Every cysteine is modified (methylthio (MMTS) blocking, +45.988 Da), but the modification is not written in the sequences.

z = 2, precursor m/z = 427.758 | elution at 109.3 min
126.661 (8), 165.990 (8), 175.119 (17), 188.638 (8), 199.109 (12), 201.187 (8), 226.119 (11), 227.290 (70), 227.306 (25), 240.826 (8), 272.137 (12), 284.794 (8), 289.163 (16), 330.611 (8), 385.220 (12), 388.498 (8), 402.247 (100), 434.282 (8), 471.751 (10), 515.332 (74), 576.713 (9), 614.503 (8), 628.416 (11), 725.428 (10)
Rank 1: EPLILNR
Confidence in the match: almost certain, 99%
Competing matches: nothing close
Elemental formula: C38H67N11O11
Monoisotopic mass: 853.5022 Da
Intensity explained: 54%
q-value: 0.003
Neutral mass: 853.501 Da
Annotated peaks:
- 175.12: y1
- 199.11: a2
- 272.14: y2-NH3
- 289.16: y2
- 385.22: y3-NH3
- 402.25: y3
- 515.33: y4
- 628.42: y5

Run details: Sample origin: Arabidopsis thaliana. Proteins were proteolysed with trypsin. Acquired on Orbitrap Exploris 480 with HCD.